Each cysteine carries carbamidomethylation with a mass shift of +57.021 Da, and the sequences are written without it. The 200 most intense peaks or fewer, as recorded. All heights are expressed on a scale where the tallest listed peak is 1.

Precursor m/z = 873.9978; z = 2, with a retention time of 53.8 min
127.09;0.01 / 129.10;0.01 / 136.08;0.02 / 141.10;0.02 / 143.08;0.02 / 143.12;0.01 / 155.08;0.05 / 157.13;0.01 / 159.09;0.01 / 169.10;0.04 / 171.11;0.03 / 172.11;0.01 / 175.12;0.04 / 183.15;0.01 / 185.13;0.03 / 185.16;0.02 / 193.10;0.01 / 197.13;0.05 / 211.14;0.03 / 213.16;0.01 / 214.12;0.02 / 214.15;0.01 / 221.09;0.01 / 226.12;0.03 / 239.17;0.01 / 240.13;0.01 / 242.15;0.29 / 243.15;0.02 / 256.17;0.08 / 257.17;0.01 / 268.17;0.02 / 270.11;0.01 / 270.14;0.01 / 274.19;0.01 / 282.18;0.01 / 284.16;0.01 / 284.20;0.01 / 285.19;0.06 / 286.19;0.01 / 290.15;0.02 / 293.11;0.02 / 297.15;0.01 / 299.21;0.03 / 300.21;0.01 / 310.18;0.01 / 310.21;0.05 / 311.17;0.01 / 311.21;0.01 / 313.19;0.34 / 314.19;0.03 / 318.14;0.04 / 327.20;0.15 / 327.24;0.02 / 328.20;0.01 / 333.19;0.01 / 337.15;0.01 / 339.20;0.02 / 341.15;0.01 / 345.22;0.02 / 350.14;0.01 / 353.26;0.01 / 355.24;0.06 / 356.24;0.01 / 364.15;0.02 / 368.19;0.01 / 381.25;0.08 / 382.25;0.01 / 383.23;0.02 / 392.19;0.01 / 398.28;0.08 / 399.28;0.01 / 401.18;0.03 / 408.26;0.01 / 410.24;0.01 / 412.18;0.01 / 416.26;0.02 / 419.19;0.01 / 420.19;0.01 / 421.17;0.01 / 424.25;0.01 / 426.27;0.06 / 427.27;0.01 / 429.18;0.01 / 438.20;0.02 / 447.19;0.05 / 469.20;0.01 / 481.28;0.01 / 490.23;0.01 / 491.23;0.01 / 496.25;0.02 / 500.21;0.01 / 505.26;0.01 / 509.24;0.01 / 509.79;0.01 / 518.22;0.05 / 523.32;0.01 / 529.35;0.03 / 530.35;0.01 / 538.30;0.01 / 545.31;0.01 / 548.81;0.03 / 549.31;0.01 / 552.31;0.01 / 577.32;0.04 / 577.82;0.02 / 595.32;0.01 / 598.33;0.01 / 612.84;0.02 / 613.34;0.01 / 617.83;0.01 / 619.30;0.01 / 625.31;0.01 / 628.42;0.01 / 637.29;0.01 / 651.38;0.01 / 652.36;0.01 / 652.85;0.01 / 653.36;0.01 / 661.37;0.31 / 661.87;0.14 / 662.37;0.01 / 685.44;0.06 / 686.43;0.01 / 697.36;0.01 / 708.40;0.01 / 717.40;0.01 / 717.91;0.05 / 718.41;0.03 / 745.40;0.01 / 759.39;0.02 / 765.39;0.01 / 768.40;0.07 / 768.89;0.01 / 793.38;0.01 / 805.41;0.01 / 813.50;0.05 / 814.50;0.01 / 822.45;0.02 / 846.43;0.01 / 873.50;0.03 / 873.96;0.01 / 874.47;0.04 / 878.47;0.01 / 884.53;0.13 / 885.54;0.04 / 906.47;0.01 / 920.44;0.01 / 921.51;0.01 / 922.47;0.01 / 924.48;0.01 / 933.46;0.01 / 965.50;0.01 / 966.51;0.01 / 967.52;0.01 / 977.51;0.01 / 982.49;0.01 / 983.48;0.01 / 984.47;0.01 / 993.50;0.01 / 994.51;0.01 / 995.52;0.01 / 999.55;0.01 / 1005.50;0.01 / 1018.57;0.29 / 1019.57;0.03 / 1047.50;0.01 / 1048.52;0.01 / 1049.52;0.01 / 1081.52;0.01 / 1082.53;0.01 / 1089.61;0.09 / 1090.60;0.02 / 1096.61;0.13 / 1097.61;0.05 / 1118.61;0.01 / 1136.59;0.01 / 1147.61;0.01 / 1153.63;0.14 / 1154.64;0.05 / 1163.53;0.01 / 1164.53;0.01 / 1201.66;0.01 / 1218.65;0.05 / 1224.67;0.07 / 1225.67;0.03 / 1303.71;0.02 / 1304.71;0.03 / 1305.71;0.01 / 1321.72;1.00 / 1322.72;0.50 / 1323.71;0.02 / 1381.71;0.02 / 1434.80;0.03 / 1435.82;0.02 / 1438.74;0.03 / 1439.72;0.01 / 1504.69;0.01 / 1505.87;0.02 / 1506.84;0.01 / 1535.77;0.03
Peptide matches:
1. AAVALPAGPDAQGVLAAVR [99%]
Chemical formula: C77H131N23O23
Calculated monoisotopic mass: 1745.9788 Da
Cleavages seen: 17 of 18
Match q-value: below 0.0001
Source protein: L-cysteine:1D-myo-inositol 2-amino-2-deoxy-alpha-D-glucopyranoside ligase (mshC, Q0RLV2)
Organism: Frankia alni
Neutral mass: 1745.981 Da
Order not shown by the fragments: none
Ions assigned: 1321.72 -> y14, 1322.72 -> y14 isotope, 313.19 -> b4, 661.37 -> y14 2+, 242.15 -> b3, 1153.63 -> y12, 661.87 -> y14 2+ isotope, 884.53 -> y9, 1096.61 -> y11, 381.25 -> internal-VALP, 398.28 -> a5, 256.17 -> internal-LAA, 1224.67 -> y13, 355.24 -> internal-AVAL, 426.27 -> b5, 685.44 -> y7, 285.19 -> a4, 1218.65 -> b14, 1154.64 -> y12 isotope, 155.08 -> internal-GP, 717.91 -> y15 2+, 1097.61 -> y11 isotope, 813.50 -> y8, 175.12 -> y1, 885.54 -> y9 isotope, 577.32 -> y12 2+, 169.10 -> internal-PA, 1434.80 -> y15, 529.35 -> y5, 718.41 -> y15 2+ isotope, 314.19 -> b4 isotope, 211.14 -> internal-LP, 1225.67 -> y13 isotope, 185.13 -> internal-AL, 1304.71 -> y14-NH3, 171.11 -> internal-AV, 226.12 -> internal-PAG, 548.81 -> y11 2+, 416.26 -> y4, 438.20 -> internal-PAGPD, 141.10 -> internal-PA-CO, 185.16 -> internal-VL-CO, 1303.71 -> y14-H2O, 1435.82 -> y15 isotope, 143.08 -> b2, 345.22 -> y3, 612.84 -> y13 2+, 243.15 -> b3 isotope, 577.82 -> y12 2+ isotope, 339.20 -> internal-LPAG, 652.36 -> y14-H2O 2+, 282.18 -> internal-ALP, 999.55 -> y10, 814.50 -> y8 isotope, 284.20 -> internal-VAL, 143.12 -> internal-AV-CO, 157.13 -> internal-AL-CO, 270.11 -> internal-GPD, 274.19 -> y2, 127.09 -> internal-GP-CO, 341.15 -> internal-AGPD, 427.27 -> b5 isotope, 509.24 -> internal-PAGPDA, 523.32 -> b6, 183.15 -> internal-LP-CO, 628.42 -> y6, 399.28 -> a5 isotope, 549.31 -> y11 2+ isotope, 356.24 -> internal-AVAL isotope, 214.15 -> a3, 213.16 -> internal-VL, 651.38 -> b8, 286.19 -> a4 isotope, 613.34 -> y13 2+ isotope, 1305.71 -> y14-NH3 isotope, 530.35 -> y5 isotope, 257.17 -> internal-LAA isotope, 408.26 -> b5-H2O, 662.37 -> y14 2+ 2nd isotope, 412.18 -> internal-PDAQ

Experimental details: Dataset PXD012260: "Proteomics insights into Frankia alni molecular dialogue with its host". The sample originates from Frankia alni ACN14a. The sample: strain: ACN14a. Enzymatic digestion was performed using trypsin. Acquisition was done on Q Exactive.